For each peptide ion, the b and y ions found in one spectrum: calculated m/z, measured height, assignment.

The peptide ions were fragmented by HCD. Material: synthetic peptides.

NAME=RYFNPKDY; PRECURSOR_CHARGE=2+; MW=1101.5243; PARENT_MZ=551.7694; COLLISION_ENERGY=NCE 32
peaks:
182.081 5.0 [y1]
291.145 1.0 [b4++]
297.108 9.0 [y2]
320.172 3.0 [b2]
339.672 1.0 [b5++]
403.719 2.0 [b6++]
425.203 2.0 [y3]
461.233 41.0 [b7++]
467.240 12.0 [b3]
522.256 6.0 [y4]
581.283 100.0 [b4]
678.336 4.0 [b5]
806.431 14.0 [b6]
921.458 3.0 [b7]

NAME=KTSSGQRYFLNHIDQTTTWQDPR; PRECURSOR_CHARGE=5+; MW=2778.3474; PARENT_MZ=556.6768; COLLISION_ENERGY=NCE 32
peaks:
159.095 45.0 [b3++]
175.119 13.0 [y1]
230.150 1.0 [b2]
272.172 100.0 [y2]
351.172 1.0 [y5++]
387.199 3.0 [y3]
473.909 2.0 [b12+++]
515.257 13.0 [y4]
528.267 1.0 [b9++]
549.946 6.0 [b14+++]
592.632 6.0 [b15+++]
626.315 4.0 [b16+++]
641.831 3.0 [b11++]
693.680 2.0 [b18+++]
701.337 8.0 [y5]
710.360 6.0 [b12++]
745.395 2.0 [b7]
766.902 2.0 [b13++]
802.384 4.0 [y6]
824.416 4.0 [b14++]
888.445 2.0 [b15++]

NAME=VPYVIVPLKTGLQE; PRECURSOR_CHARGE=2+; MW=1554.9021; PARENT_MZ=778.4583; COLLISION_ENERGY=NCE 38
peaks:
148.060 1.0 [y1]
197.128 38.0 [b2]
276.119 6.0 [y2]
360.192 100.0 [b3]
443.256 1.0 [y8++]
459.260 23.0 [b4]
547.272 3.0 [y5]
572.344 10.0 [b5]
671.413 2.0 [b6]
675.367 10.0 [y6]
788.451 2.0 [y7]
885.504 24.0 [y8]
984.572 6.0 [y9]
1097.656 2.0 [y10]
1196.725 2.0 [y11]

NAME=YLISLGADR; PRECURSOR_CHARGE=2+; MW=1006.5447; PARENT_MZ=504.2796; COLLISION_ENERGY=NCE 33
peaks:
175.119 18.0 [y1]
277.155 62.0 [b2]
290.146 1.0 [y2]
361.183 3.0 [y3]
390.239 3.0 [b3]
418.204 35.0 [y4]
477.271 3.0 [b4]
531.289 22.0 [y5]
618.321 92.0 [y6]
731.405 100.0 [y7]
844.489 9.0 [y8]

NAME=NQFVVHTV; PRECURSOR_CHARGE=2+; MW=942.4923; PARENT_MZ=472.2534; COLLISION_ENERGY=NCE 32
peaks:
110.071 42.0 [H immonium]
118.086 3.0 [y1]
219.134 19.0 [y2]
243.109 58.0 [b2]
277.668 2.0 [y5++]
351.203 1.0 [y6++]
356.193 100.0 [y3]
390.177 19.0 [b3]
455.261 54.0 [y4]
489.246 5.0 [b4]
554.330 54.0 [y5]
701.398 36.0 [y6]

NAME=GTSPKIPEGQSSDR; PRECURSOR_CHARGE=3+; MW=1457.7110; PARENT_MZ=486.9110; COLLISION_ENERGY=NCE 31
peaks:
159.076 15.0 [b2]
175.119 21.0 [y1]
232.609 3.0 [y4++]
290.146 5.0 [y2]
296.638 2.0 [y5++]
341.200 3.0 [b7++]
377.178 27.0 [y3]
438.196 19.0 [y8++]
464.210 100.0 [y4]
471.256 4.0 [b5]
494.738 4.0 [y9++]
558.786 4.0 [y10++]
584.340 30.0 [b6]
592.269 13.0 [y5]
607.312 14.0 [y11++]
649.290 57.0 [y6]
650.828 11.0 [y12++]
778.333 14.0 [y7]
810.436 7.0 [b8]
867.457 4.0 [b9]
875.385 91.0 [y8]
988.469 12.0 [y9]
1116.564 2.0 [y10]

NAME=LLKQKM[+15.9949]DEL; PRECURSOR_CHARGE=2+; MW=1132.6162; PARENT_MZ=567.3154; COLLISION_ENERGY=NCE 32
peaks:
132.102 13.0 [y1]
227.175 36.0 [b2]
261.145 5.0 [y2]
355.270 5.0 [b3]
379.733 4.0 [b6++]
437.247 19.0 [b7++]
454.231 91.0 [y7++]
483.329 21.0 [b4]
501.768 35.0 [b8++]
510.773 67.0 [y8++]
523.207 9.0 [y4]
611.424 9.0 [b5]
651.302 28.0 [y5]
779.360 35.0 [y6]
873.486 8.0 [b7]
907.455 100.0 [y7]
1002.529 11.0 [b8]
1020.539 20.0 [y8]

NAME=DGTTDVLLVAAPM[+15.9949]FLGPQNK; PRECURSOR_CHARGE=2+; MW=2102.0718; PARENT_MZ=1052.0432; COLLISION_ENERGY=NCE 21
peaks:
261.156 3.0 [y2]
486.267 11.0 [y4]
490.178 6.0 [b5]
543.289 27.0 [y5]
589.246 21.0 [b6]
656.373 6.0 [y6]
702.330 37.0 [b7]
803.441 4.0 [y7]
815.415 57.0 [b8]
914.483 62.0 [b9]
915.495 20.0 [y17++]
950.476 1.0 [y8]
985.520 50.0 [b10]
1047.529 100.0 [y9]
1056.557 47.0 [b11]
1118.566 76.0 [y10]
1189.603 100.0 [y11]
1288.672 44.0 [y12]
1300.645 1.0 [b13]
1401.756 26.0 [y13]
1447.714 1.0 [b14]
1514.840 15.0 [y14]
1560.798 7.0 [b15]
1613.908 2.0 [y15]
1617.819 2.0 [b16]

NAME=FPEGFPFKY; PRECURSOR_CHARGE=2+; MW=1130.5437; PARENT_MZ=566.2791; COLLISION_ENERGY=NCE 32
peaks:
182.081 26.0 [y1]
245.128 47.0 [b2]
310.176 51.0 [y2]
374.171 20.0 [b3]
431.193 40.0 [b4]
492.745 100.0 [y8++]
554.297 36.0 [y4]
578.261 22.0 [b5]
675.314 39.0 [b6]
758.387 19.0 [y6]
887.430 41.0 [y7]
984.483 27.0 [y8]

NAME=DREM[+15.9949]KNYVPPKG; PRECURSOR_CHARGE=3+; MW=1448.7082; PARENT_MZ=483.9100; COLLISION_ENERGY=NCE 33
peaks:
199.624 3.0 [y4++]
204.134 7.0 [y2]
272.135 2.0 [b2]
301.187 17.0 [y3]
338.658 2.0 [b5++]
395.679 11.0 [b6++]
398.240 100.0 [y4]
401.178 5.0 [b3]
477.211 20.0 [b7++]
497.308 9.0 [y5]
526.745 23.0 [b8++]
548.213 7.0 [b4]
575.271 9.0 [b9++]
623.798 4.0 [b10++]
660.372 3.0 [y6]
676.308 8.0 [b5]
774.414 1.0 [y7]
790.351 2.0 [b6]

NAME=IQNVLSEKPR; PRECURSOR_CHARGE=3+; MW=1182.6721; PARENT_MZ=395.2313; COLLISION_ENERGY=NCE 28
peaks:
175.119 4.1 [y1]
242.150 17.8 [b2]
272.172 24.7 [y2]
308.674 13.7 [y5++]
356.193 6.8 [b3]
365.216 32.9 [y6++]
400.267 21.9 [y3]
414.751 12.3 [y7++]
455.261 8.2 [b4]
471.772 43.8 [y8++]
529.309 20.5 [y4]
535.801 37.0 [y9++]
616.341 100.0 [y5]
729.425 84.9 [y6]
828.494 15.1 [y7]
942.537 2.7 [y8]